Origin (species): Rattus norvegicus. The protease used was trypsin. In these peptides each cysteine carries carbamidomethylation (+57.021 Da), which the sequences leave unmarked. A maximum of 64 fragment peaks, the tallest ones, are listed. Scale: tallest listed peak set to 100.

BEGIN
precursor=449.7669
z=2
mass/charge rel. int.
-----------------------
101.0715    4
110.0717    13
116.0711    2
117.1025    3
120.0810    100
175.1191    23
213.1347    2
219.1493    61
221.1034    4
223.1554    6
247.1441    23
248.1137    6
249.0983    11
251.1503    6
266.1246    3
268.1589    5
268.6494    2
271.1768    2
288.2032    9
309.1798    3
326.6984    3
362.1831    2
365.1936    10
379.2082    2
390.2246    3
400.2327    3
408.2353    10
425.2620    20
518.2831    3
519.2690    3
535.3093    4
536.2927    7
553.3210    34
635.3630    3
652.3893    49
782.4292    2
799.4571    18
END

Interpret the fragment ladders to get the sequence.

With m/z 449.7669 and charge 2+, the precursor has a neutral mass of 897.519 Da.

For the y series, read from the C-terminus and start from water plus a proton (19.018):
y1 175.1191: +156.1013 = R
y2 288.2032: +113.0841 = L/I
y3 425.2620: +137.0588 = H
y4 553.3210: +128.0590 = Q
y5 652.3893: +99.0683 = V
y6 799.4571: +147.0678 = F
From the final y ion to the whole peptide (MH+): 99.07 = V

Peptide: VFVQHIR | calculated mass: 897.518 Da. The mass differences alone cannot distinguish L from I.

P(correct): 99%
Matched peaks:
- 101.0715: immonium Q
- 110.0717: immonium H
- 120.0810: immonium F
- 175.1191: y1
- 219.1493: a2
- 223.1554: int. HI-CO
- 247.1441: b2
- 251.1503: int. HI
- 266.1246: int. QH
- 268.6494: y4-NH3^2
- 271.1768: y2-NH3
- 288.2032: y2
- 326.6984: y5^2
- 365.1936: int. VQH
- 379.2082: int. QHI
- 400.2327: y6^2
- 408.2353: y3-NH3
- 425.2620: y3
- 535.3093: y4-H2O
- 536.2927: y4-NH3
- 553.3210: y4
- 635.3630: y5-NH3
- 652.3893: y5
- 782.4292: y6-NH3
- 799.4571: y6